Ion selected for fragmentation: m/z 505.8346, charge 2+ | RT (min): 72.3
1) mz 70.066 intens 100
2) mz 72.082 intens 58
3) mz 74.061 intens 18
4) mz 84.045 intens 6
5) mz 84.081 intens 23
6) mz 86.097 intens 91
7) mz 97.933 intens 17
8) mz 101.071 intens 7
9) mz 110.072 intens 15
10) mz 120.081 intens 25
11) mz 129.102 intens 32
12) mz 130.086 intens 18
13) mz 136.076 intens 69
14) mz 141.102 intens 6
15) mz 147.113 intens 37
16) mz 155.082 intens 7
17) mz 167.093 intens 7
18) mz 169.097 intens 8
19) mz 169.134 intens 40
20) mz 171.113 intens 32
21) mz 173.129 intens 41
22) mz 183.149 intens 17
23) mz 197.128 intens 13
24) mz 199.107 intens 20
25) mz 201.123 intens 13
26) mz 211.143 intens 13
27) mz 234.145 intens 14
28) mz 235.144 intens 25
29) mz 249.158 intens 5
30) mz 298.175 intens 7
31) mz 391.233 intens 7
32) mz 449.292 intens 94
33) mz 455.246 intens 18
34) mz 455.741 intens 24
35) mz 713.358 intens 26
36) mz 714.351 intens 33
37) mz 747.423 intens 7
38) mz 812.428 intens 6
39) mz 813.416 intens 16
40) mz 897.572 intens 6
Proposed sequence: IPAIKDIIK
Probability: 0.90
Lower-ranked matches: none
Modifications: none; Calculated mass: 1009.6536 Da; Intensity explained: 42%; Bonds covered: 3 of 8; Measured neutral mass: 1009.655 Da; Order taken from the database: A3-I8
Peak annotations: 70.066: Imm-P, 449.292: y8++, 86.097: Imm-L/I, 147.113: y1, 129.102: y1-H2O, 84.081: Imm-K-NH3, 130.086: y1-NH3, 183.149: a2, 211.143: b2, 897.572: y8

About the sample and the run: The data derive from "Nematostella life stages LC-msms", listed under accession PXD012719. The sample originates from Nematostella vectensis. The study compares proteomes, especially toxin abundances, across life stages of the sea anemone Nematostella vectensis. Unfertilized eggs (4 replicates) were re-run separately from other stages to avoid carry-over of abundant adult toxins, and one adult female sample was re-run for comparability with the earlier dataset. Proteins were proteolysed with trypsin. Mass spectrometer: Q Exactive. Fragmentation method: HCD.